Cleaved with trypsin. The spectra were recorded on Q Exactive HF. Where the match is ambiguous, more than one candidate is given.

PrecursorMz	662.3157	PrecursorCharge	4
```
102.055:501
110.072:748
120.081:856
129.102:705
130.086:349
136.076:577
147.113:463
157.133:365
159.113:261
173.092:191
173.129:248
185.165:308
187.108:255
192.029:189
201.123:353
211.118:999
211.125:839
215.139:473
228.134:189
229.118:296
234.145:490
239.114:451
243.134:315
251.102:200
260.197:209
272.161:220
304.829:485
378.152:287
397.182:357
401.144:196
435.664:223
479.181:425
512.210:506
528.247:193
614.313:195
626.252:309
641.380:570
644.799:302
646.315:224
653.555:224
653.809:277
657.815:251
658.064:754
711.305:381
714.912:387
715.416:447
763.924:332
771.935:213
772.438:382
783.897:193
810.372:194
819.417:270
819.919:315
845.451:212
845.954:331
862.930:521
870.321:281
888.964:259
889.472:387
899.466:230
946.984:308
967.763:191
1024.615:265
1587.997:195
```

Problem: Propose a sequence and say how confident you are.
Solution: HTASDNEDSM(+15.99)NFSAVLNHVLTISK
Confidence: 0.99

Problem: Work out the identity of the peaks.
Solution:
102.055  E immonium
110.072  H immonium
120.081  F immonium
129.102  y1-H2O
130.086  y1-NH3
147.113  y1
173.092  internal TA
173.129  internal IS-CO
201.123  internal IS
211.118  a2
215.139  internal LT
228.134  internal LN
234.145  y2
239.114  b2
378.152  b7 2+
397.182  b4
435.664  b8 2+
479.181  b9 2+
512.210  b5
626.252  b6
641.380  y12 2+
646.315  precursor-CH4SO 4+
657.815  precursor-H2O 4+
658.064  precursor-NH3 4+
714.912  y13 2+
715.416  y13 2+ M+1
771.935  y14 2+
772.438  y14 2+ M+1
845.451  y15 2+
845.954  y15 2+ M+1
870.321  b8
888.964  y16 2+
889.472  y16 2+ M+1
1024.615  y9

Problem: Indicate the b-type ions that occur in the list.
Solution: b2, b4, b5, b6, b7, b8 and b9.

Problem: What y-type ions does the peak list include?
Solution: y1, y2, y9, y12, y13, y14, y15 and y16.

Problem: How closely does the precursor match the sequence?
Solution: The calculated m/z comes out at 662.3171, for an error of -2.1 ppm.